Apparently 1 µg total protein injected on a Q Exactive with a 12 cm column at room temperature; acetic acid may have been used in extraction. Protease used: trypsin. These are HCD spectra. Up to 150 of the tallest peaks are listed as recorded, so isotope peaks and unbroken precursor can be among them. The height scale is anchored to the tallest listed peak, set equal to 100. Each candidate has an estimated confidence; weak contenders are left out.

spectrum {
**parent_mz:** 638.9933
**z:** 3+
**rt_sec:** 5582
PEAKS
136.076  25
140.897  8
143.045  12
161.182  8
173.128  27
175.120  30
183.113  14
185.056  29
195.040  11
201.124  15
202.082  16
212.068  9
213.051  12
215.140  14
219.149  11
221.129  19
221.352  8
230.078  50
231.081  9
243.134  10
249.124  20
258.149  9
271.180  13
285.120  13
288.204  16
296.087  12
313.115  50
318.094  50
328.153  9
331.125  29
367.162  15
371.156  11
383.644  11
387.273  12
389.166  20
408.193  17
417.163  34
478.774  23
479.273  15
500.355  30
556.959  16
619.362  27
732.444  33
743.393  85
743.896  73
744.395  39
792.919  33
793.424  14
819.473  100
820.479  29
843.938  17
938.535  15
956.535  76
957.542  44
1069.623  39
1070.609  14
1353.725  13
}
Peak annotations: 819.473: y7 | 743.393: y13²⁺ | 956.535: y8 | 743.896: y13²⁺ M+1 | 230.078: b2 | 313.115: b3-H2O | 318.094: internal SDD | 957.542: y8 M+1 | 1069.623: y9 | 744.395: y13²⁺ M+2 | 417.163: internal VSDD | 792.919: y14²⁺ | 732.444: y6 | 175.120: y1 | 331.125: b3 | 820.479: y7 M+1 | 619.362: y5 | 173.128: internal TV-CO | 478.774: y8²⁺ | 202.082: a2 | 288.204: y2 | 201.124: internal TV | 479.273: y8²⁺ M+1 | 938.535: y8-H2O | 793.424: y14²⁺ M+1 | 183.113: internal TV-H2O | 271.180: y2-NH3 | 213.051: b2-NH3 | 212.068: b2-H2O | 231.081: b2 M+1
Ranked matches:
* DNTVSDDVLHSLSMLLR 99%
Monoisotopic mass: 1913.9517 Da
Mass error: +3.3 ppm
Cleavages seen: 10 of 16